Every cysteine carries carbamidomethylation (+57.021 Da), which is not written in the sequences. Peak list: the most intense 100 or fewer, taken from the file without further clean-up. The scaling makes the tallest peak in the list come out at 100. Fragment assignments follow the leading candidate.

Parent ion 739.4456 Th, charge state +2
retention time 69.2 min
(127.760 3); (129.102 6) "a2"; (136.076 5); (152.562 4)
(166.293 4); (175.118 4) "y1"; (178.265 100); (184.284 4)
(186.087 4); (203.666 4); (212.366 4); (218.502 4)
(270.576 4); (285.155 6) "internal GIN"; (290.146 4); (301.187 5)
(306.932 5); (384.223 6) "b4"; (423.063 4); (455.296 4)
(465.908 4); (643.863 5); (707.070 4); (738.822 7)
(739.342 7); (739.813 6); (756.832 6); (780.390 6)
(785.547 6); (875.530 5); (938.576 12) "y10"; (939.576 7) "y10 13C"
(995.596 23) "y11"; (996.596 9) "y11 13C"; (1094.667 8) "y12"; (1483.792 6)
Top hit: VGINVGPVVAGVIGAR
ID confidence: fairly confident
PTMs: none
Molecular formula: C66H116N20O18
Share of listed intensity explained: 27%
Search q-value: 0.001
Source protein: adenylate cyclase (A0A096N1U3)
Observed mass: 1476.877 Da

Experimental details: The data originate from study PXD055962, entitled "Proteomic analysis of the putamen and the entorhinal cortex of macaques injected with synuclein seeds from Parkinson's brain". Conditions of this sample: organism: Papio (baboon). Proteolytic enzyme: trypsin. Mass spectrometer Orbitrap Fusion Lumos, fragmentation HCD.